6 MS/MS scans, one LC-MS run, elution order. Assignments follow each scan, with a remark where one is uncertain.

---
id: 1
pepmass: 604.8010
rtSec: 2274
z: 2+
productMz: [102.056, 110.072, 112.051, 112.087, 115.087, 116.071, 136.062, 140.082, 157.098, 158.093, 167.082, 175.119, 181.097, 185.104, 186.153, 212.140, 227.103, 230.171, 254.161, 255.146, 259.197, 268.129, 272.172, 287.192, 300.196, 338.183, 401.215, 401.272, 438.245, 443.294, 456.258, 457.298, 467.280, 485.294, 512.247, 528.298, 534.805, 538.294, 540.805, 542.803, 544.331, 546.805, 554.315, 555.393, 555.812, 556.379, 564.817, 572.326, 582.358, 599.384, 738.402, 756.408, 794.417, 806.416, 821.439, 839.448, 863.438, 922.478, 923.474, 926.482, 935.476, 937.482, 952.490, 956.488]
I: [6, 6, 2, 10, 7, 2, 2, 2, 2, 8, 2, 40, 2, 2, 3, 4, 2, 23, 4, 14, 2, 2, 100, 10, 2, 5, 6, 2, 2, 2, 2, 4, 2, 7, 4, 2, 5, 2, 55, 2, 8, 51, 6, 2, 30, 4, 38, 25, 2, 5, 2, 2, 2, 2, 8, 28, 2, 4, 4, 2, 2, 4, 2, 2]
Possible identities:
1) [TMT6plex]-GPTSPST[Phospho]PR (confidence 95%)
Modifications: a TMT 6/10/11-plex tag on the N-terminus and phosphorylation on T7 | Theoretical neutral mass: 1207.5801 Da
Labelled peaks:
- imm. R-NH3, 112.087
- y_1-NH3, 158.093
- y_1, 175.119
- intact tag, 230.171
- y_2-H2O, 254.161
- y_2-NH3, 255.146
- a_1, 259.197
- y_2, 272.172
- b_1, 287.192
- a_3, 457.298
- b_3-H2O, 467.280
- b_3, 485.294
- a_4, 544.331
- b_4-H2O, 554.315
- precursor-H3PO4(2+), 555.812
- b_4, 572.326
- b_6-H2O, 738.402
- b_6, 756.408
- b_7-H3PO4, 839.448

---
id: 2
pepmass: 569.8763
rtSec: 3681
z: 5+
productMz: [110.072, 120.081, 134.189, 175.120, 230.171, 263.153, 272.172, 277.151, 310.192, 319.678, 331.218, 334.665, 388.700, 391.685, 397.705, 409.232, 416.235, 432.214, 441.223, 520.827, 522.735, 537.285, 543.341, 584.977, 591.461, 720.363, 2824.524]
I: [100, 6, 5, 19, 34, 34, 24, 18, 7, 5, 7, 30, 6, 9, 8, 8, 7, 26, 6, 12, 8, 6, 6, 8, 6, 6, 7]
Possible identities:
1) [TMT6plex]-EGHDNFDLK[TMT6plex]EHQTS[Phospho]PYHPR (confidence 60%)
2) [TMT6plex]-EGHDNFDLK[TMT6plex]EHQT[Phospho]SPYHPR (confidence 15%)
3) [TMT6plex]-EGHDNFDLK[TMT6plex]EHQTSPY[Phospho]HPR (confidence 15%)
Labelled peaks (top candidate):
- imm. H, 110.072
- imm. F, 120.081
- y_1, 175.120
- intact tag, 230.171
- y_2, 272.172
- b_3(2+), 277.151
- a_1, 331.218
- b_4(2+), 334.665
- b_5(2+), 391.685
- y_3, 409.232
- b_2, 416.235
- b_7(2+), 522.735

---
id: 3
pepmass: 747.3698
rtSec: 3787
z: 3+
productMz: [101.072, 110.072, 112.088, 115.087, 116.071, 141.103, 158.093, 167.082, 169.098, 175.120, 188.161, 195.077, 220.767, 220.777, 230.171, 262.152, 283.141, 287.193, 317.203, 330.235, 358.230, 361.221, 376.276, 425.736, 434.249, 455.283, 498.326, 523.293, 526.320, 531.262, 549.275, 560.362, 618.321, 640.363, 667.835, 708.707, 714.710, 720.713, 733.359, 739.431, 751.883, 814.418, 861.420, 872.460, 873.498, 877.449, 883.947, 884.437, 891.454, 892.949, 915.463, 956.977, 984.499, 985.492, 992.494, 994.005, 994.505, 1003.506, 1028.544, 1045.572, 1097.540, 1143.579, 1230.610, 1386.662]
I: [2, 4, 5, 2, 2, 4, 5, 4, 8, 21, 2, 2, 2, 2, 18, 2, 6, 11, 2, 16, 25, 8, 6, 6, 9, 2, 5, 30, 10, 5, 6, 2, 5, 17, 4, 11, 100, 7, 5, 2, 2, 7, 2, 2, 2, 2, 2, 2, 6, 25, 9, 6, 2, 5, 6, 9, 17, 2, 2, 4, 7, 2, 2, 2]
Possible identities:
1) [TMT6plex]-GAPANVS[Phospho]SSDLTGRQEVSR (confidence 95%)
Modifications: a TMT 6/10/11-plex tag on the N-terminus and phosphorylation on S7 | Theoretical neutral mass: 2239.0797 Da
Labelled peaks:
- imm. Q, 101.072
- imm. R-NH3, 112.088
- internal AP-CO, 141.103
- y_1-NH3, 158.093
- internal AP, 169.098
- y_1, 175.120
- intact tag, 230.171
- y_2, 262.152
- internal PAN, 283.141
- b_1, 287.193
- a_2, 330.235
- b_2, 358.230
- y_3, 361.221
- b_3, 455.283
- a_4, 498.326
- y_9(2+), 523.293
- b_4, 526.320
- y_5, 618.321
- b_5, 640.363
- y_12(2+), 667.835
- precursor-H3PO4(3+), 714.710
- b_6, 739.431
- y_14-H3PO4(2+), 751.883
- y_7-NH3, 814.418
- b_16-H3PO4(2+), 891.454
- y_17-H3PO4(2+), 892.949
- y_8-NH3, 915.463
- b_18-H3PO4(2+), 984.499
- y_9-NH3, 1028.544
- y_9, 1045.572
- b_10-H3PO4, 1097.540
- y_10-NH3, 1143.579
- y_11-NH3, 1230.610

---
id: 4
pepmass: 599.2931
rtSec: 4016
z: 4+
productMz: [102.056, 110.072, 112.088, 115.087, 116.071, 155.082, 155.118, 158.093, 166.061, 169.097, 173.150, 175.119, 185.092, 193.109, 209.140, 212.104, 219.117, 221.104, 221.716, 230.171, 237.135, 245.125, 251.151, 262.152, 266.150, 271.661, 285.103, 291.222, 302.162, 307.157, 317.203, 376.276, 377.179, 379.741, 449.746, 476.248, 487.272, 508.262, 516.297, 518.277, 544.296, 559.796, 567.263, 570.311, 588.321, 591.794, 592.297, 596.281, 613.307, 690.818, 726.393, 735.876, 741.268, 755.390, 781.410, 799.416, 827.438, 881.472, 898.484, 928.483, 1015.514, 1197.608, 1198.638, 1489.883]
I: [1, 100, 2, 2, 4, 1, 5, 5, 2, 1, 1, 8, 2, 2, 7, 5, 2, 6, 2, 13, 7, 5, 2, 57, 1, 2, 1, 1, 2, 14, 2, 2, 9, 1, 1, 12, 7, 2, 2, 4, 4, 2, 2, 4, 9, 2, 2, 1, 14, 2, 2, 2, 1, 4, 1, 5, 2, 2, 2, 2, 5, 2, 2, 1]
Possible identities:
1) [TMT6plex]-STS[Phospho]TPNVHM[Oxidation]VSTTLHVDSR (confidence 35%)
2) [TMT6plex]-STST[Phospho]PNVHM[Oxidation]VSTTLHVDSR (confidence 35%)
3) [TMT6plex]-ST[Phospho]STPNVHM[Oxidation]VSTTLHVDSR (confidence 25%)
Labelled peaks (top candidate):
- imm. H, 110.072
- imm. R-NH3, 112.088
- y_1-NH3, 158.093
- y_1, 175.119
- internal VH-CO, 209.140
- internal PN, 212.104
- intact tag, 230.171
- internal VH, 237.135
- y_2-NH3, 245.125
- internal LH, 251.151
- y_2, 262.152
- internal HM[Oxidation], 285.103
- y_5(2+), 307.157
- b_1, 317.203
- y_3, 377.179
- y_4, 476.248
- b_3-H3PO4, 487.272
- y_9(2+), 508.262
- b_8-H3PO4(2+), 518.277
- b_8(2+), 567.263
- b_4-H3PO4, 588.321
- b_9-H3PO4(2+), 591.794
- b_9-H3PO4(2+)+i, 592.297
- y_5-NH3, 596.281
- y_5, 613.307
- y_6, 726.393
- b_6-H3PO4, 799.416
- y_7, 827.438
- b_7-H3PO4, 898.484
- y_8, 928.483
- y_9, 1015.514

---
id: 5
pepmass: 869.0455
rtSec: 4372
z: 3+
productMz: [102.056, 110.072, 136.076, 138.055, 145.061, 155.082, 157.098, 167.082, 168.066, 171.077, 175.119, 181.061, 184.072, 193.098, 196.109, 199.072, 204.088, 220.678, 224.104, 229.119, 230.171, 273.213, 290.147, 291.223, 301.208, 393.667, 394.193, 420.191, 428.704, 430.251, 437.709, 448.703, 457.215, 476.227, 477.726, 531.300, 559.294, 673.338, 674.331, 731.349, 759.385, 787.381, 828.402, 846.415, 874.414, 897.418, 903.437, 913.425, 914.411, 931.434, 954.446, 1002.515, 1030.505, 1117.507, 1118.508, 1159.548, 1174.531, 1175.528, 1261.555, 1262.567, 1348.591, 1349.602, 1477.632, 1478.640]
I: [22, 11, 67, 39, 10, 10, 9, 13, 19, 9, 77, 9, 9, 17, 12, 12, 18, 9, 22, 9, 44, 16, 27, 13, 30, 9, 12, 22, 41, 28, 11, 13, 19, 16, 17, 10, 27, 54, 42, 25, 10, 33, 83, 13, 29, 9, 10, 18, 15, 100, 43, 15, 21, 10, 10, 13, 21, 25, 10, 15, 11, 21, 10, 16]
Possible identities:
1) [TMT6plex]-AEENNSGVESSGYGS[Phospho]PGPTWDR (confidence 99%)
Modifications: a TMT 6/10/11-plex tag on the N-terminus and phosphorylation on S15 | Theoretical neutral mass: 2604.0969 Da
Labelled peaks:
- imm. E, 102.056
- imm. Y, 136.076
- internal SG, 145.061
- internal PG, 155.082
- internal GV, 157.098
- y_1, 175.119
- internal VE, 229.119
- intact tag, 230.171
- a_1, 273.213
- y_2, 290.147
- b_1, 301.208
- b_2, 430.251
- y_3, 476.227
- y_9-H3PO4(2+), 477.726
- a_3, 531.300
- b_3, 559.294
- b_4, 673.338
- y_5, 674.331
- y_6, 731.349
- a_5, 759.385
- b_5, 787.381
- y_7, 828.402
- a_6, 846.415
- b_6, 874.414
- y_8-H3PO4, 897.418
- a_7, 903.437
- b_7-H2O, 913.425
- b_7-NH3, 914.411
- b_7, 931.434
- y_9-H3PO4, 954.446
- a_8, 1002.515
- b_8, 1030.505
- y_10-H3PO4, 1117.507
- y_10-H3PO4+i, 1118.508
- b_9, 1159.548
- y_11-H3PO4, 1174.531
- y_11-H3PO4+i, 1175.528
- y_12-H3PO4, 1261.555
- y_12-H3PO4+i, 1262.567
- y_13-H3PO4, 1348.591
- y_14-H3PO4, 1477.632
- y_14-H3PO4+i, 1478.640

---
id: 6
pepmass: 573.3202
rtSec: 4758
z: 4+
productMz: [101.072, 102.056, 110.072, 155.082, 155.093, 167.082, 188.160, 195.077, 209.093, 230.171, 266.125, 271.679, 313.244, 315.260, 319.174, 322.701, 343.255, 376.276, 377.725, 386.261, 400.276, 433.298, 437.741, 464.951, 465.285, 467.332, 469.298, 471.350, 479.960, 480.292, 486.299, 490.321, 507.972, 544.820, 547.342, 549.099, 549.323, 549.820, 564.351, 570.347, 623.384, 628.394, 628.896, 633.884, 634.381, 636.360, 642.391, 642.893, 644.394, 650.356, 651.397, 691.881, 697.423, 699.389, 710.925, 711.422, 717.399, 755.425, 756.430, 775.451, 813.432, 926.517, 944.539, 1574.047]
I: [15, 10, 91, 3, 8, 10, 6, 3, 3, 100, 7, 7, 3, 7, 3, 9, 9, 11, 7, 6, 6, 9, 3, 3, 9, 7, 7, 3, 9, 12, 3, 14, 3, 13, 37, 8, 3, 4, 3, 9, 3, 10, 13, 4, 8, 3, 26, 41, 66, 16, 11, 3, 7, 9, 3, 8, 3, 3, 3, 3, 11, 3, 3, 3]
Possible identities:
1) [TMT6plex]-IGS[Phospho]TENLK[TMT6plex]HQPGGGK[TMT6plex] (confidence 85%)
2) [TMT6plex]-IGST[Phospho]ENLK[TMT6plex]HQPGGGK[TMT6plex] (confidence 15%)
Modifications: a TMT 6/10/11-plex tag on the N-terminus, phosphorylation on S3, a TMT 6/10/11-plex tag on K8 and a TMT 6/10/11-plex tag on K15 | Theoretical neutral mass: 2289.2451 Da
Labelled peaks (top candidate):
- imm. Q, 101.072
- imm. E, 102.056
- imm. H, 110.072
- internal PG, 155.082
- intact tag, 230.171
- internal HQ, 266.125
- a_1, 315.260
- y_5(2+), 322.701
- b_1, 343.255
- y_1, 376.276
- b_2, 400.276
- y_2, 433.298
- b_3-H3PO4, 469.298
- internal LK[TMT6plex], 471.350
- y_3, 490.321
- y_4, 547.342
- b_4-H3PO4, 570.347
- internal K[TMT6plex]HQ, 623.384
- y_8(2+), 633.884
- b_8-H3PO4(2+), 642.391
- b_8-H3PO4(2+)+i, 642.893
- y_5, 644.394
- b_5-H3PO4, 699.389
- b_9-H3PO4(2+), 710.925
- y_6-NH3, 755.425
- b_6-H3PO4, 813.432
- b_7-H3PO4, 926.517

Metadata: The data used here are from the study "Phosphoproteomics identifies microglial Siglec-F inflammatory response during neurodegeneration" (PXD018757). The biological material was derived from Mus musculus. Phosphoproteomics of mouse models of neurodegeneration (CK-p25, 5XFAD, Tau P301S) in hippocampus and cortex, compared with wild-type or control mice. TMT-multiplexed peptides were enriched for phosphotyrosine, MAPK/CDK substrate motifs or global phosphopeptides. Conditions of this sample: method: TMT labelled, phosphopeptide enrichment, LC-MS/MS. Proteolysis was carried out with trypsin. The experiment used HCD for fragmentation.